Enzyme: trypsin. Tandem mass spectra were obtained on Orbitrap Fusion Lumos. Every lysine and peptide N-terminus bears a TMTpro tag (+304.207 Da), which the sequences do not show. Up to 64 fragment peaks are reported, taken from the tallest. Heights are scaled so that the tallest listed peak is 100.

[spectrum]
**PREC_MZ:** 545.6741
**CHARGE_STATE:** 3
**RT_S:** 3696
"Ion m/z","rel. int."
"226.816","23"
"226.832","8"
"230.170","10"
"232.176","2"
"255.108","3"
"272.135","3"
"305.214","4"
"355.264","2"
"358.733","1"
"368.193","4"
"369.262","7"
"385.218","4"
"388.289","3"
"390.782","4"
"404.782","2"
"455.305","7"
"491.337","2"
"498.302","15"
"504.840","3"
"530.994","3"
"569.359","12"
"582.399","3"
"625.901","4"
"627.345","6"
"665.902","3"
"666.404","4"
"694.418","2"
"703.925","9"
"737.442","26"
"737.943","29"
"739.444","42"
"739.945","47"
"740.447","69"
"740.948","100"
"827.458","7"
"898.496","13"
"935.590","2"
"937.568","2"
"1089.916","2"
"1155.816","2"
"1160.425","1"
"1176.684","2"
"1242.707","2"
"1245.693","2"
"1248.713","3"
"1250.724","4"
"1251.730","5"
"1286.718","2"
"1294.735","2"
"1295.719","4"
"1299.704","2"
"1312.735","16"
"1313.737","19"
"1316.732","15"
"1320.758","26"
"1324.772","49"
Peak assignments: 272.135 = y2 +N(-17.03)R, 385.218 = y3 +L, 498.302 = y4 +L, 627.345 = y5 +E, 827.458 = y7 +TV, 898.496 = y8 +A, 369.262 = b1++ +K, 404.782 = b2++ +A, 455.305 = b3++ +T, 504.840 = b4++ +V, 569.359 = b5++ +E, 625.901 = b6++ +L, 255.108 = y2-NH3, 368.193 = y3-NH3, 305.214 = whole tag
Best candidate: KATVELLN(-17.03)R (uncertain, 40%); alternatively something unlisted (uncertain, 60%)
Neutral mass: 1634.000 Da